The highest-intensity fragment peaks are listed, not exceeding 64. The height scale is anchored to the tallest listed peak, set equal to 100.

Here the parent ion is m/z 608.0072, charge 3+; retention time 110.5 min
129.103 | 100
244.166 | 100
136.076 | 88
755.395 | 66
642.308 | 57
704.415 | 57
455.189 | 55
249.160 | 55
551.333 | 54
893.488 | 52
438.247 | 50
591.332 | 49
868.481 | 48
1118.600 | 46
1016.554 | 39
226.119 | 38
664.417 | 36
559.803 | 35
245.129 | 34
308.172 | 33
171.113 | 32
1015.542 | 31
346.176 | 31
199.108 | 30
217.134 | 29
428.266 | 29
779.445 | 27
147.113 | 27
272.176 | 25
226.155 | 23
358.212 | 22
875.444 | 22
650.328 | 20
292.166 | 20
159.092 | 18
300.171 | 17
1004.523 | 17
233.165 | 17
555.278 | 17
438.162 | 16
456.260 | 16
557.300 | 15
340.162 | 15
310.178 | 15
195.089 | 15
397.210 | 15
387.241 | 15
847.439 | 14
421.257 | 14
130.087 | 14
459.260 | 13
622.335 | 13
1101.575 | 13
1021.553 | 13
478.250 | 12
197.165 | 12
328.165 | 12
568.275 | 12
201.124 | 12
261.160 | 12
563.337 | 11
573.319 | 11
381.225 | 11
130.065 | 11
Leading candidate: LYKWLPQNDLLGHPK - 65% / LYKWIPQNDLLGHPK - 35%
Peak annotations, taking the likeliest candidate:
y1-H2O 129.103
y1-NH3 130.087
immonium Y 136.076
y1 147.113
immonium W 159.092
internal LG 171.113
internal GH 195.089
internal PQ 226.119
y2-H2O 226.155
y2 244.166
a2 249.160
internal WL-CO 272.176
internal YK 292.166
internal WL 300.171
internal LGH 308.172
internal PQN 340.162
y3 381.225
b3-H2O 387.241
internal LLGH 421.257
internal KWL 428.266
y4 438.247
internal PQND 455.189
b7-H2O++ 456.260
internal YKW 478.250
y5 551.333
y10++ 559.803
a4 563.337
internal PQNDL 568.275
b4-H2O 573.319
b4 591.332
y6 664.417
b5 704.415
y7 779.445
y8 893.488
y9-NH3 1004.523
y9 1021.553
y10-NH3 1101.575
y10 1118.600

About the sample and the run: Biological source: Homo sapiens. The sample: material: colon mucosa biopsy; clinical group: rheumatoid arthritis, gastrointestinal healthy; method: label-free LC-MS/MS, Q Exactive Plus, positive DDA. Digestion protease: trypsin. The data were collected using HCD fragmentation.